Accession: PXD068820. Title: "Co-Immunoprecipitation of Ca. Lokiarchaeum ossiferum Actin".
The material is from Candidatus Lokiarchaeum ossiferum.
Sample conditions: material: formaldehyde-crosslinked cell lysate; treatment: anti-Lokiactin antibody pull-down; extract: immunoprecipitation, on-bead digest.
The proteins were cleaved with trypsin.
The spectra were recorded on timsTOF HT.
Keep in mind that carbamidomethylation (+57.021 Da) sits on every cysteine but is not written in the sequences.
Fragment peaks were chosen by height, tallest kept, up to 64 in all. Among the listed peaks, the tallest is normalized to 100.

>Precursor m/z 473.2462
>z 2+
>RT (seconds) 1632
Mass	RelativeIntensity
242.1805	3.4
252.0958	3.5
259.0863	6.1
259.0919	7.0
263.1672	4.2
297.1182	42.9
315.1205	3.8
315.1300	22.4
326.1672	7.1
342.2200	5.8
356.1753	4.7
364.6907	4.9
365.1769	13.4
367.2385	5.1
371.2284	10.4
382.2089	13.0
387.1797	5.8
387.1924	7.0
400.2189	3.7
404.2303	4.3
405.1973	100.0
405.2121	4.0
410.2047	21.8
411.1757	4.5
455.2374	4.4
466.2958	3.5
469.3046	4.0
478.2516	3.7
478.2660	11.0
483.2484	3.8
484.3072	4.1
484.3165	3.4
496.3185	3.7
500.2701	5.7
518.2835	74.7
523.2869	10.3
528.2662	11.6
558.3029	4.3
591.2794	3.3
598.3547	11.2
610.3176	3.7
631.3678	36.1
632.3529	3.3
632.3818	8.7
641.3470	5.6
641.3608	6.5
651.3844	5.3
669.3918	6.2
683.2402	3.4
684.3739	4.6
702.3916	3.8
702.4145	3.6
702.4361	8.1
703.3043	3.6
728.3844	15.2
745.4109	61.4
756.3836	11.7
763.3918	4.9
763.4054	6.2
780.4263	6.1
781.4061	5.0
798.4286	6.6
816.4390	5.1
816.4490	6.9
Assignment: EANLLKEE (99%)
Molecular formula: C40H68N10O16 | Cleavages seen: 7 of 7 | Neutral mass: 944.478 Da
Annotated peaks: y2-H2O at 259.0919, b3-H2O at 297.1182, b3 at 315.1300, y6-NH3²⁺ at 364.6907, int. LKE at 371.2284, y3-H2O at 387.1924, y7-NH3²⁺ at 400.2189, y3 at 405.1973, b4-H2O at 410.2047, int. LLKE at 484.3165, y4-H2O at 500.2701, y4 at 518.2835, b5-H2O at 523.2869, y5 at 631.3678, b6-H2O at 651.3844, b6 at 669.3918, y6-NH3 at 728.3844, y6 at 745.4109, b7-H2O at 780.4263, b7-NH3 at 781.4061, b7 at 798.4286, y7 at 816.4490